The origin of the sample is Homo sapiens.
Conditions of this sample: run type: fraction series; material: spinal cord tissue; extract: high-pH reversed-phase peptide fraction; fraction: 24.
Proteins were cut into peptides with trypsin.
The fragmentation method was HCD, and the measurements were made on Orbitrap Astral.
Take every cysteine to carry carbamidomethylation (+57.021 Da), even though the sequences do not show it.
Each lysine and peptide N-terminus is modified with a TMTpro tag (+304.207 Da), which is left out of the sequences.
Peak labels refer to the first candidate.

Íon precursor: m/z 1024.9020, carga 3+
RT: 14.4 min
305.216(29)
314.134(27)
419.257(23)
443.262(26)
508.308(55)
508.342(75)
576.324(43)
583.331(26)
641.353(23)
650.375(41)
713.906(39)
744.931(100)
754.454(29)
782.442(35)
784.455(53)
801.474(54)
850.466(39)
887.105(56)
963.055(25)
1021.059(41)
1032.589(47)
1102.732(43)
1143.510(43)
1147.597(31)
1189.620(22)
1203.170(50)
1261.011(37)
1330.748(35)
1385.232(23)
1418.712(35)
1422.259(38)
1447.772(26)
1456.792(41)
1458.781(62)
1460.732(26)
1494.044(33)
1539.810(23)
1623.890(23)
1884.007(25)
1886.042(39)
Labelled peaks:
ion	m/z
y2 +GK	508.342
y4 +FE	784.455
y5²⁺ +T	443.262
y6 +F	1032.589
y7 +D	1147.597
b1 +N	419.257
b4 +YSL	782.442
b9²⁺	850.466
b12²⁺ +LLD	1021.059
a3	641.353
whole tag	305.216
Sequence: NYSLCLKPDLLDFTFEGK, probability 90%
Modified residues: only the fixed ones; Formula: C123[13C]21H225N25[15N]6O39S; Calculated monoisotopic mass: 3071.6823 Da; Backbone bonds with an ion: 8 of 17; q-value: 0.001; Specificity: one end was not made by the enzyme